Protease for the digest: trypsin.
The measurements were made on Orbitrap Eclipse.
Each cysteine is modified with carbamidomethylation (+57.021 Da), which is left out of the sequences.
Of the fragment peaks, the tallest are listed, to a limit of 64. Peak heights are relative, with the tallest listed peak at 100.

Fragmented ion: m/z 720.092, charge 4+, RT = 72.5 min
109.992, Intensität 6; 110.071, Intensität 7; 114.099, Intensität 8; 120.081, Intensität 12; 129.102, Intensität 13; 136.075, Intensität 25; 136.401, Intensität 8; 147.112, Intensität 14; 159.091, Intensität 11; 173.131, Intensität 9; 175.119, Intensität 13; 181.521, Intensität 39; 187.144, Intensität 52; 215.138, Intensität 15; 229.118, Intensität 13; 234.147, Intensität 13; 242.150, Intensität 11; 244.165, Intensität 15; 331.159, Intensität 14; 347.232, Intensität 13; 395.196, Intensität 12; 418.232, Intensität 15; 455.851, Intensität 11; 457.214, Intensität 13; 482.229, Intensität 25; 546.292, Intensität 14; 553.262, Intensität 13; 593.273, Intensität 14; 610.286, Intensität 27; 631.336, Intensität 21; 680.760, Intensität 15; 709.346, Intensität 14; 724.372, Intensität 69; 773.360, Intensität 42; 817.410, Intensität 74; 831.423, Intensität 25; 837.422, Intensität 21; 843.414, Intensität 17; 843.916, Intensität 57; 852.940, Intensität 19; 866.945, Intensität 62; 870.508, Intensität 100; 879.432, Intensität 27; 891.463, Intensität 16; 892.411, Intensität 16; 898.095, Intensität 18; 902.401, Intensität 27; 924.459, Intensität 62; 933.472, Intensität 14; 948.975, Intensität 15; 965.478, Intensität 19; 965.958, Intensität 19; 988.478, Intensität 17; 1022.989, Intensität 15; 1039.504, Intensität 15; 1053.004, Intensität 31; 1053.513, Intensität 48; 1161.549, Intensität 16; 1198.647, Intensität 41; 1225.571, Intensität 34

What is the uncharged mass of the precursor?
With 1.00728 as the proton mass, (m/z − 1.00728) × 4 = 2876.339 Da.

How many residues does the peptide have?
The peptide has 24 residues.

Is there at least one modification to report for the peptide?
Yes. The peptide carries the following: oxidation on M23.

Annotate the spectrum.
147.11: y1, 395.20: y3, 482.23: y4, 610.29: y5, 773.36: y6, 902.40: y7, 457.21: b4, 879.43: b8, 724.37: b13^2, 817.41: b14^2, 866.95: b15^2, 924.46: b16^2, 988.48: b17^2, 1053.00: b18^2, 129.10: y1-18, 418.23: y4-64, 546.29: y5-64, 136.08: imm Y, 159.09: imm W, 1053.51: b18^2 M+1

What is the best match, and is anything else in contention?
ADNRPPLDLSRPDWVDQEYQSTM(ox)K
Match confidence: very high

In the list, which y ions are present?
y1, y3, y4, y5, y6 and y7.

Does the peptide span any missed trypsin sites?
None.